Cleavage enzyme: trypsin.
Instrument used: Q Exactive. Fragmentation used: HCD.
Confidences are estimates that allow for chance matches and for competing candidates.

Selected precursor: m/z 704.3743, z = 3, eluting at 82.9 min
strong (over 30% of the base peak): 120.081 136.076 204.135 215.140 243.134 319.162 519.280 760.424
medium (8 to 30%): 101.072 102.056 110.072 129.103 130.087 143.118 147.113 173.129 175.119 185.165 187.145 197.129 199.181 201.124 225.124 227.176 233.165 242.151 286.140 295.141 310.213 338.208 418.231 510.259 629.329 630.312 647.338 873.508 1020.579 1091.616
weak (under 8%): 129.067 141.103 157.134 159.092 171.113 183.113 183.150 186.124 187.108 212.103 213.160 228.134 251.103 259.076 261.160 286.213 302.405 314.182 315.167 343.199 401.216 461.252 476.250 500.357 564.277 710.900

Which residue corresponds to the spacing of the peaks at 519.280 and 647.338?
A gap of 128.058 fits glutamine (Q), residue mass 128.059.

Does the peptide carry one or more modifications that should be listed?
Yes (a diglycine remnant of ubiquitin on K8).

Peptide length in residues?
18 residues.

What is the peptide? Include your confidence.
ELIGDYSK[GG]AFLLQTVDGK - high, 99%

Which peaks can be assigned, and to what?
101.072 imm Q
102.056 a1
120.081 imm F
129.103 y1-H2O
130.087 y1-NH3
136.076 imm Y
143.118 internal IG-CO
147.113 y1
171.113 internal IG
173.129 internal TV-CO
183.113 internal TV-H2O
186.124 y2-H2O
187.108 y2-NH3
199.181 internal LI-CO
201.124 internal TV
204.135 y2
215.140 a2
225.124 b2-H2O
227.176 internal LI
233.165 internal FL-CO
242.151 internal LQ
243.134 b2
251.103 internal YS
261.160 internal FL
286.140 internal IGD
314.182 internal K[GG]A
315.167 y6-H2O²⁺
319.162 y3
338.208 b3-H2O
343.199 internal LQT
401.216 internal SK[GG]A
418.231 y4
461.252 internal K[GG]AF
510.259 b5-H2O
519.280 y5
564.277 internal YSK[GG]A
629.329 y6-H2O
630.312 y6-NH3
647.338 y6
710.900 y12²⁺
760.424 y7
873.508 y8
1020.579 y9
1091.616 y10

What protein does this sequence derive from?
M-phase inducer phosphatase 2 (CDC25B, P30305), residues 391 to 408.

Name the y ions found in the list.
y1, y2, y3, y4, y5, y6, y7, y8, y9, y10 and y12.